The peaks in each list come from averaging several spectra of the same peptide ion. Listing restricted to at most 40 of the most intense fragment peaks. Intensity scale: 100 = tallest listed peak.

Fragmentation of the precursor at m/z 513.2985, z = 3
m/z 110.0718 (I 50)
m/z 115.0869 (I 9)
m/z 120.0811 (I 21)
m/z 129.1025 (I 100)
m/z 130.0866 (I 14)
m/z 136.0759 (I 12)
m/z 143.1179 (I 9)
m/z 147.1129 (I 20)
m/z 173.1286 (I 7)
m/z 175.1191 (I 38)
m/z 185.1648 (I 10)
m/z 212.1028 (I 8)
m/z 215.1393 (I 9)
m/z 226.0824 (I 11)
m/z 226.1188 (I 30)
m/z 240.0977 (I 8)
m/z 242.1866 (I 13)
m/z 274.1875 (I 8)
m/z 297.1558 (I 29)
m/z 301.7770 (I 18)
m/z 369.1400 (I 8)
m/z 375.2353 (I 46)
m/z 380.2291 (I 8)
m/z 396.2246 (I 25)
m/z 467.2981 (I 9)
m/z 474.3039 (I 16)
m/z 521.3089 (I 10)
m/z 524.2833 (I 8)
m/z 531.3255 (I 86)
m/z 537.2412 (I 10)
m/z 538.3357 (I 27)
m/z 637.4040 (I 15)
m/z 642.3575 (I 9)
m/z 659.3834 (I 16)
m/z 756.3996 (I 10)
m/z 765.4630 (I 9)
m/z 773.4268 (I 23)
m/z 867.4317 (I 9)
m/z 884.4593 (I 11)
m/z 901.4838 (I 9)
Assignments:
mz,ion
175.12,y1 +R
274.19,y2 +V
375.24,y3 +T
474.30,y4 +V
531.33,y5 +G
659.38,y6 +Q
773.43,y7 +N
901.48,y8 +Q
242.19,b2 +KL
467.30,b4 +PQ
538.34,b5 +A
637.40,b6 +V
765.46,b7 +Q
642.36,y6-NH3
756.40,y7-NH3
884.46,y8-NH3
521.31,b5-NH3
524.28,b10-NH3^2+
226.12,internal PQ
297.16,internal PQA
396.22,internal PQAV
Shortlist:
1) KLPQAVQNQGVTVR 99%
Mods: none
Elemental formula: C66H116N22O20
Matched intensity: 57%
Backbone bonds with an ion: 11 of 13
Taxon: Escherichia coli
Residues whose order the peaks leave open: K1-L2, P3-Q4

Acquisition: The analysed material came from Escherichia coli. The fragmentation method was HCD.